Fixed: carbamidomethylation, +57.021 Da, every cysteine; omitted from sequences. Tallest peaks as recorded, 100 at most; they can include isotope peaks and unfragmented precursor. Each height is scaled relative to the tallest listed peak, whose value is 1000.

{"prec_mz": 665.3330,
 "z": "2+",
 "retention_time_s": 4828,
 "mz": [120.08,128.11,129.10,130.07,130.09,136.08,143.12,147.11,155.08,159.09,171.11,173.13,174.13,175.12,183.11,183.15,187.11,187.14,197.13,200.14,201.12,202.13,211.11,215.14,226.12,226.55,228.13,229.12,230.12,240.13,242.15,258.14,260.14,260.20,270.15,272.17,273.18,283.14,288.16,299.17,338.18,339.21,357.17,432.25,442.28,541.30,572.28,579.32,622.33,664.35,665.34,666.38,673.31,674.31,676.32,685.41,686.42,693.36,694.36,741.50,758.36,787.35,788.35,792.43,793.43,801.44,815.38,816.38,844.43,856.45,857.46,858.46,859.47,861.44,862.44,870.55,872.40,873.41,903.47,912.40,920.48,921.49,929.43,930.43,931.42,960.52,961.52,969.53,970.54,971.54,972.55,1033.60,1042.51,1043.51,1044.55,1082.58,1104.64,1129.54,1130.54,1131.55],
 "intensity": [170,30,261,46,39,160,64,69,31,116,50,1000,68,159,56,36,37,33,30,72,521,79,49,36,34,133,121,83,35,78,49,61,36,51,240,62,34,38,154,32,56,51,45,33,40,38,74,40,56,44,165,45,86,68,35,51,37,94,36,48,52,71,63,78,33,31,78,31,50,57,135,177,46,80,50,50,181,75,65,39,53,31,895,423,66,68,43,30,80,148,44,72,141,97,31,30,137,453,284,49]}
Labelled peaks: 175.12 is y(1), 338.18 is y(2), 572.28 is y(4), 758.36 is y(5), 815.38 is y(6), 872.40 is y(7), 929.43 is y(8), 1042.51 is y(9), 1129.54 is y(10), 201.12 is b(2), 288.16 is b(3), 912.40 is y(8)-17, 183.11 is b(2)-18, 270.15 is b(3)-18, 173.13 is a(2), 143.12 is int. IG-28, 171.11 is int. IG, 228.13 is int. IGG, 240.13 is int. SIG-18, 258.14 is int. SIG, 120.08 is imm. F, 136.08 is imm. Y, 159.09 is imm. W, 174.13 is a(2) iso1, 202.13 is b(2) iso1, 816.38 is y(6) iso1, 873.41 is y(7) iso1, 930.43 is y(8) iso1, 1043.51 is y(9) iso1, 1130.54 is y(10) iso1, 1131.55 is y(10) iso2
Peptide candidates: {"SISIGGGWSFYR": "secure, 99%"}
Modifications: none | Chemical formula: C62H88N16O17 | Precursor error: +0.1 ppm | Matched intensity: 59% | Cleavages seen: 9 of 11 | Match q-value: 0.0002 | Neutral mass: 1328.651 Da | Order not shown by the fragments: S1-I2, S9-F10
Likely interfering peptide: AKYGVQVDVIQVNFGDIK (3+, m/z 665.03): 147.11 is y(1), 200.14 is b(2), 260.20 is y(2), 579.32 is y(5), 693.36 is y(6), 792.43 is y(7), 861.44 is b(8), 920.48 is y(8), 960.52 is b(9)

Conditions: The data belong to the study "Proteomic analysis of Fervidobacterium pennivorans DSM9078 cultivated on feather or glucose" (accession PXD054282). Sample organism: Fervidobacterium pennivorans DSM 9078. Conditions of this sample: strain: DSM 9078; genome: CP003260. Digested with trypsin. Instrument | Orbitrap Exploris 480.